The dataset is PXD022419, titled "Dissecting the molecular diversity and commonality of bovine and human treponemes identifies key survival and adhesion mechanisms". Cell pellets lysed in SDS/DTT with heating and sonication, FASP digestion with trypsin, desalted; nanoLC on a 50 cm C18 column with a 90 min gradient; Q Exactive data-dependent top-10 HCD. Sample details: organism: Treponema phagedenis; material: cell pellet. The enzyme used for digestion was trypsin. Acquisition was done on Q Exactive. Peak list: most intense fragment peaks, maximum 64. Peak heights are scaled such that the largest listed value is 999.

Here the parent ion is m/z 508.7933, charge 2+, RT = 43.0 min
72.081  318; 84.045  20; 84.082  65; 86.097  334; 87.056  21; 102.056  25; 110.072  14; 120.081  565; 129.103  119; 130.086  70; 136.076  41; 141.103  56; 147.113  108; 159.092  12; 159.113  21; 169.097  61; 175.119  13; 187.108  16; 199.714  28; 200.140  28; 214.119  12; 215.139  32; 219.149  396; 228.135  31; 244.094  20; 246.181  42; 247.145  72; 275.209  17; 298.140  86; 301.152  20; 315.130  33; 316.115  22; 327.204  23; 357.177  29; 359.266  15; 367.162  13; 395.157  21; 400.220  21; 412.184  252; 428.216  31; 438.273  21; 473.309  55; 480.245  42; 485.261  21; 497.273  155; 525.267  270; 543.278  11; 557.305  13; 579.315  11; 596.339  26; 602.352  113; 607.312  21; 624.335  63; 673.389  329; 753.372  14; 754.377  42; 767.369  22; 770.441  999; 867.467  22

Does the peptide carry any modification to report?
No reportable modification.

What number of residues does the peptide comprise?
The peptide has 9 residues.

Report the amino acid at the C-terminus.
Lysine (K)

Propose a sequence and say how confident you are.
VFPAENIVK
Confidence in the match: near certain, 99%
Lower-ranked matches: none

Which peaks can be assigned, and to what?
770.441 y7 | 120.081 imm(F) | 219.149 a2 | 86.097 imm(L/I) | 673.389 y6 | 72.081 imm(V) | 525.267 internal-PAENI | 412.184 internal-PAEN | 129.103 y1-18 | 602.352 y5 | 147.113 y1 | 298.140 internal-PAE | 247.145 b2 | 130.086 y1-17 | 84.082 imm(K-17) | 624.335 internal-PAENIV | 169.097 internal-PA | 141.103 internal-PA-28 | 473.309 y4 | 246.181 y2 | 754.377 b7-17 | 315.130 internal-AEN | 228.135 internal-NI | 428.216 internal-AENI | 357.177 internal-ENI | 200.140 internal-NI-28 | 102.056 imm(E) | 327.204 internal-NIV | 87.056 imm(N) | 84.045 imm(E-18) | 244.094 internal-EN | 359.266 y3